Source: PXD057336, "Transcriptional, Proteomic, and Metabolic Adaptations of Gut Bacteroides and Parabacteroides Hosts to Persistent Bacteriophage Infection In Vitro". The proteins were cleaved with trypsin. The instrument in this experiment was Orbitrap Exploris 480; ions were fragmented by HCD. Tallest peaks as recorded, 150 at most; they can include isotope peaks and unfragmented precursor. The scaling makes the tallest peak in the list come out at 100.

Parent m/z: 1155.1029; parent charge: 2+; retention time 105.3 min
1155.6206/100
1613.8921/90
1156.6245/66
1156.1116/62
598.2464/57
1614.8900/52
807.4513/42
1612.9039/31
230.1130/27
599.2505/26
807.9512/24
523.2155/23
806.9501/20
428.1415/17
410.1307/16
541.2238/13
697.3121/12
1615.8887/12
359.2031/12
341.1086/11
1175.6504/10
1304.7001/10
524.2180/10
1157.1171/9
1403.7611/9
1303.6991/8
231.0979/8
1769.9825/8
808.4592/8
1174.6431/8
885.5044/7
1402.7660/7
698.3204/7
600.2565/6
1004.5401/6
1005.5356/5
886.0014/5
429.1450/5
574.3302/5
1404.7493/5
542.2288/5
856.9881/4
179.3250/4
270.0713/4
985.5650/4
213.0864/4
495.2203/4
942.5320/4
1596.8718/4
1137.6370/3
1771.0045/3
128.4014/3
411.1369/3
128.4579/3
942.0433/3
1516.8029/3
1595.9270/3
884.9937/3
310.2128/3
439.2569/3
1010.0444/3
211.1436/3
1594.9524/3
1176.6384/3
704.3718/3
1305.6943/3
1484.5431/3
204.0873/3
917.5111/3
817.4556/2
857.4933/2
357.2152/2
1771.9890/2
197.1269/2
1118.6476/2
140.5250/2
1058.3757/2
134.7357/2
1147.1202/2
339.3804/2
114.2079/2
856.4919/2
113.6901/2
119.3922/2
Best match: DN[-17.0265]GASLGVPIVEGLSTIESKPSR
Estimated probability: 0.70
Other contenders: something else (0.30)
Observed mass: 2308.191 Da
Fragment assignments: 197.1269 internal VP, 211.1436 internal PI, 270.0713 b3+, 310.2128 internal VPI, 341.1086 b4+, 357.2152 internal SLGV, 359.2031 y3+, 410.1307 b5-H2O+, 411.1369 b5-H2O+ 13C, 428.1415 b5+, 429.1450 b5+ 13C, 439.2569 internal PIVE, 523.2155 b6-H2O+, 524.2180 b6-H2O+ 13C, 541.2238 b6+, 542.2288 b6+ 13C, 574.3302 y5+, 598.2464 b7+, 599.2505 b7+ 13C, 600.2565 b7+ 13C2, 697.3121 b8+, 698.3204 b8+ 13C, 806.9501 y15++, 856.4919 y16++, 884.9937 y17++, 917.5111 y8+, 1004.5401 y9+, 1005.5356 y9+ 13C, 1174.6431 y11+, 1175.6504 y11+ 13C, 1303.6991 y12+, 1304.7001 y12+ 13C, 1305.6943 y12+ 13C2, 1402.7660 y13+, 1403.7611 y13+ 13C, 1612.9039 y15+